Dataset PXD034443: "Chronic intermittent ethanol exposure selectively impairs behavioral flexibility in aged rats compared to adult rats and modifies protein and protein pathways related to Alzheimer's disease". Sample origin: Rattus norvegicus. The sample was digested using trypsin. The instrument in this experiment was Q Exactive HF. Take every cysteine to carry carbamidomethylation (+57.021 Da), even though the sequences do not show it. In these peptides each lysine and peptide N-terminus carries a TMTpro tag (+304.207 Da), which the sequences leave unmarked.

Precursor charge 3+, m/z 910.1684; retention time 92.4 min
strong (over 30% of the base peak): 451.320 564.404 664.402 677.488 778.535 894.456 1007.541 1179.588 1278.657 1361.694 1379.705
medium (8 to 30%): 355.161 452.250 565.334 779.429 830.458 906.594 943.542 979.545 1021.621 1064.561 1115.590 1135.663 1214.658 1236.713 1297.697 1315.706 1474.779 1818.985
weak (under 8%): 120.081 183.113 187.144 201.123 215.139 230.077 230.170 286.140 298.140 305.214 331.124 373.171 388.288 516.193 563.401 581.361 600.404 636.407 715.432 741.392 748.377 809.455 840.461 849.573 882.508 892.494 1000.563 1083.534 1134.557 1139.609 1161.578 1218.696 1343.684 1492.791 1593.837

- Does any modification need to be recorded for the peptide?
  Yes (oxidation on M1).

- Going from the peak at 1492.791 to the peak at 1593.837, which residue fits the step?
  The gap is 101.046, which matches threonine (T), residue mass 101.048.

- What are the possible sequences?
    M[Oxidation]LVDDIGDVTITNDGATILK [secure, 99%]

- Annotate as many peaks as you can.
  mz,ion
564.40,y2
894.46,b5
451.32,y1
1179.59,b8
1007.54,b6
778.54,y4
1379.71,b10
664.40,b3
1361.69,b10-H2O
1278.66,b9
677.49,y3
906.59,y6
1064.56,b7
1115.59,b8-CH4SO
779.43,b4
830.46,b5-CH4SO
1236.71,y9
565.33,b2
1474.78,b11-H2O
1135.66,y8
1021.62,y7
1214.66,b9-CH4SO
1315.71,b10-CH4SO
979.55,a6
452.25,b1
943.54,b6-CH4SO
849.57,y5
187.14,int. TI-CO
1492.79,b11
636.41,a3
1593.84,b12
215.14,int. TI
305.21,whole tag
1218.70,y9-H2O
1161.58,b8-H2O
201.12,int. VT
715.43,b4-CH4SO
331.12,int. TND
600.40,b3-CH4SO
183.11,int. VT-H2O
373.17,int. GDVT
230.08,int. ND
286.14,int. DIG
1000.56,b7-CH4SO

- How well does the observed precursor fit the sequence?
  theoretical_mz=910.1693; error=-1.0 ppm.

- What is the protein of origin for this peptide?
  T-complex protein 1 subunit alpha (Tcp1, P28480), residues 44 to 63 (not unique: other genes encoding it, 1).